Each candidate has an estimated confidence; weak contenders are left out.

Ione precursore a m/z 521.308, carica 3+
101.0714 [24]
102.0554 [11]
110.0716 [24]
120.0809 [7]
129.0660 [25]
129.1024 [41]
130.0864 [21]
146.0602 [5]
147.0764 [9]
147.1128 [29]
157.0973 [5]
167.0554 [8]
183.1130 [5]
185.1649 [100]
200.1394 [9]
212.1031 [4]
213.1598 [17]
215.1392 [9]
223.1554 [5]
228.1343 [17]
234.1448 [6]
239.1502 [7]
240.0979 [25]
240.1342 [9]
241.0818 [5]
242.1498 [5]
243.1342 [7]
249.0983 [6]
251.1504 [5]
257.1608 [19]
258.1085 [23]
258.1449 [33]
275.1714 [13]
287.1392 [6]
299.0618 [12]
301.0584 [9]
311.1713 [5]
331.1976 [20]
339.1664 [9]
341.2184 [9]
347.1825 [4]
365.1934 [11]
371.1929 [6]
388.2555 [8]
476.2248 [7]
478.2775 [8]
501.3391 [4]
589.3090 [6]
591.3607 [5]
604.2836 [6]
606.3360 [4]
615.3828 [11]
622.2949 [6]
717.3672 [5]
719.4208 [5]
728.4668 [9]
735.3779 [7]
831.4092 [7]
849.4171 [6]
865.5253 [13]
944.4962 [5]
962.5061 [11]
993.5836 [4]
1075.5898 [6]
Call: VIEQVQHINLLQK - confident, 99%
PTMs: none
Formula: C70H120N20O20
Calculated monoisotopic mass: 1560.8988 Da
Share of listed intensity explained: 54%
Bonds covered: 9 of 12
Taxon: Equus caballus
Observed mass: 1560.902 Da
Order not shown by the fragments: V1-I2, E3-V5
Assigned peaks:
- imm. Q, 101.0714
- imm. E, 102.0554
- imm. H, 110.0716
- y1-H2O, 129.1024
- y1-NH3, 130.0864
- y1, 147.1128
- a2, 185.1649
- b2, 213.1598
- y2-H2O, 257.1608
- y2-NH3, 258.1449
- y2, 275.1714
- internal-INL, 341.2184
- internal-VQH, 365.1934
- internal-IEQ, 371.1929
- y3, 388.2555
- internal-VQHI, 478.2775
- y4, 501.3391
- y5, 615.3828
- y6, 728.4668
- y7, 865.5253
- y8, 993.5836

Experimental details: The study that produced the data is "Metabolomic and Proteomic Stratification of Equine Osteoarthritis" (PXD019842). Organism(s): Equus caballus. Conditions of this sample: material: synovial fluid; extract: ProteoMiner depleted. Peptides were generated by digestion with trypsin. Acquisition instrument: Q Exactive.